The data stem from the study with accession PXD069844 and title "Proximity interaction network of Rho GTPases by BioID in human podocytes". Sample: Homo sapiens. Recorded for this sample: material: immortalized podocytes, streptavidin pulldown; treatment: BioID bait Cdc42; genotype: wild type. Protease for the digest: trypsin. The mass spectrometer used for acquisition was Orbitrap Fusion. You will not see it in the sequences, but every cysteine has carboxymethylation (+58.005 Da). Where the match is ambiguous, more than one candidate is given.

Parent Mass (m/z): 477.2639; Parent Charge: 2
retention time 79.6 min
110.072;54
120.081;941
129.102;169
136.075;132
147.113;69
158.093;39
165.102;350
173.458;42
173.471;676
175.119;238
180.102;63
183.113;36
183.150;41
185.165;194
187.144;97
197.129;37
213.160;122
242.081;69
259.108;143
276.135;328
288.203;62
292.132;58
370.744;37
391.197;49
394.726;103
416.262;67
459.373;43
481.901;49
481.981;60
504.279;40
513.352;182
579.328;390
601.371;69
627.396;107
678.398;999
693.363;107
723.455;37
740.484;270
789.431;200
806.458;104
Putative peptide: FQVYQLR
Confidence in the match: high, 99%
Calculated mass: 952.5131 Da
Precursor error: +0.2 ppm
Bond coverage: 6 of 6
Protein match: DNA-directed RNA polymerase I subunit RPA1 (POLR1A, O95602)
Protein positions: 1312-1318
Order taken from the database: none
Assignments: {"120.081": "F immonium", "136.075": "Y immonium", "158.093": "y(1)-17", "175.119": "y(1)", "259.108": "b(2)-17", "276.135": "b(2)", "288.203": "y(2)", "292.132": "internal-YQ", "391.197": "internal-QVY", "416.262": "y(3)", "579.328": "y(4)", "678.398": "y(5)", "789.431": "y(6)-17", "806.458": "y(6)"}